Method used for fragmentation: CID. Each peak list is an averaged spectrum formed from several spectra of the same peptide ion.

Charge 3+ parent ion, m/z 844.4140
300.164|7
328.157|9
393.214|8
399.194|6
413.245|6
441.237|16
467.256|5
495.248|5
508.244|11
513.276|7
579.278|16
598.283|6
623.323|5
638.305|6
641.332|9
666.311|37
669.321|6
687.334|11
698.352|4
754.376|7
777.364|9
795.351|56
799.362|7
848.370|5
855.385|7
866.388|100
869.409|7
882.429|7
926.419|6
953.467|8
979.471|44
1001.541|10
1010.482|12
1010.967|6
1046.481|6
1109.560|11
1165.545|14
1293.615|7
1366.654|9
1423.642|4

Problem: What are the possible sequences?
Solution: GQAALAGAGGAGAGVEQWLAESADFAR
Match confidence: 99%

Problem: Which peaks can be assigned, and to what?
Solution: {"y8+": 866.388, "y7+": 795.351, "y9+": 979.471, "y6+": 666.311, "y5+": 579.278, "b5+": 441.237, "y10+": 1165.545, "b14+": 1010.482, "b15+": 1109.560, "y4+": 508.244, "b4+": 328.157, "b17+": 1366.654, "y3+": 393.214, "b13+": 953.467, "a4+": 300.164, "b10+": 754.376, "y11+": 1293.615, "b12+": 882.429, "y11-H2O++": 638.305, "a5+": 413.245, "y8-H2O+": 848.370, "b6-NH3+": 495.248}